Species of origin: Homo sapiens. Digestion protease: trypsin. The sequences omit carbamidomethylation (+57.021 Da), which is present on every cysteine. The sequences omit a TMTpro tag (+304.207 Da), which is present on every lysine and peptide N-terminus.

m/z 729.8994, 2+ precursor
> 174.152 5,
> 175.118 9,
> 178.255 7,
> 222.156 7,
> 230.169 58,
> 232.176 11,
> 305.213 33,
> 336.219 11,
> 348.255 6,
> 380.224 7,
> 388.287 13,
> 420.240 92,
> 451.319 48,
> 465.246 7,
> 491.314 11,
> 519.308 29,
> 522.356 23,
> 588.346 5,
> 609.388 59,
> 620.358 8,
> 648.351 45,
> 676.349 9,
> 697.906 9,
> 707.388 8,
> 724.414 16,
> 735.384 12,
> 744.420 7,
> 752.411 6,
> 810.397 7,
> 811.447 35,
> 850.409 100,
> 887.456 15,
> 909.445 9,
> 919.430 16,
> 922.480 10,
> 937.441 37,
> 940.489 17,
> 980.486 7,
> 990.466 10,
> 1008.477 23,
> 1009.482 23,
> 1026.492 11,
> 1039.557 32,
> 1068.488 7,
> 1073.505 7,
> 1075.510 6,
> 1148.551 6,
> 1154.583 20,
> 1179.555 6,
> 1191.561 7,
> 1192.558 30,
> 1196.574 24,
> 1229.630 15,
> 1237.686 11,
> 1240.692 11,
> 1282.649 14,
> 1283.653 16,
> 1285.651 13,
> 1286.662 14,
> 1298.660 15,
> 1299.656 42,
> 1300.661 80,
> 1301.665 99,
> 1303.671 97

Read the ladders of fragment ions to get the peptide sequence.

At charge 2+, a precursor m/z of 729.8994 gives a neutral mass of 1457.784 Da.

y ions, from the C-terminus, starting at water plus a proton (19.018):
y1 451.319: +432.301 = K(+304.21)
y2 522.356: +71.037 = A
y3 609.388: +87.032 = S
y4 724.414: +115.026 = D
y5 811.447: +87.033 = S
y6 940.489: +129.042 = E
y7 1039.557: +99.068 = V
Delta mass, final y ion to intact peptide (MH+): 419.23 = D with the terminal +304.21

Stepping through the b ions from the N-terminus, beginning from a proton (1.007):
b1 420.240: +419.233 = D with the terminal +304.21
b2 519.308: +99.068 = V
b3 648.351: +129.043 = E
b4 735.384: +87.033 = S
b5 850.409: +115.025 = D
b6 937.441: +87.032 = S
b7 1008.477: +71.036 = A
Gap between the last b ion and the whole peptide (MH+, less water): 432.30 = K(+304.21)

matched_peptide = DVESDSAK; calculated_mass = 1457.786 Da.

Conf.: 99%
What each peak is:
- 305.213: tag ion
- 420.240: b1
- 451.319: y1
- 491.314: a2
- 519.308: b2
- 522.356: y2
- 609.388: y3
- 620.358: a3
- 648.351: b3
- 707.388: y4-17
- 724.414: y4
- 735.384: b4
- 811.447: y5
- 850.409: b5
- 909.445: a6
- 919.430: b6-18
- 922.480: y6-18
- 937.441: b6
- 940.489: y6
- 980.486: a7
- 990.466: b7-18
- 1008.477: b7
- 1009.482: b7 M+1
- 1039.557: y7